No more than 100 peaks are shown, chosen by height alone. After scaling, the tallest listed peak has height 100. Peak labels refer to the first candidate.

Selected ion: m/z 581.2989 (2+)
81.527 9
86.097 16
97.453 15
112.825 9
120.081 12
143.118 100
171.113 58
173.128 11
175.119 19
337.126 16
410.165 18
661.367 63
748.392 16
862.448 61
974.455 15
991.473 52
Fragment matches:
Imm-L/I 86.097
Imm-F 120.081
a2 143.118
b2 171.113
y1 175.119
y5 661.367
y6 748.392
y7 862.448
y8-NH3 974.455
y8 991.473
Peptide matches: {"AVENSPFLER": "99%"}
Modifications: none
Formula: C51H80N14O17
Monoisotopic mass: 1160.5826 Da
Mass error: +0.6 ppm
Bond coverage: 5 of 9
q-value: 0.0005
Source protein: Histidine kinase/HSP90-like ATPase domain-containing protein (CHLRE_09g386750v5, A8J1U1)
Species: Chlamydomonas reinhardtii
Order not shown by the fragments: A1-V2, P6-E9

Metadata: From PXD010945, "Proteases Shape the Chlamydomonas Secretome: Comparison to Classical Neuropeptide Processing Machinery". Source organism: Chlamydomonas reinhardtii. The sample: material: soluble secretome of mating gametes; extract: SDS-PAGE gel slice, tryptic digest. Proteolysis was carried out with trypsin. These spectra were measured on Orbitrap Fusion.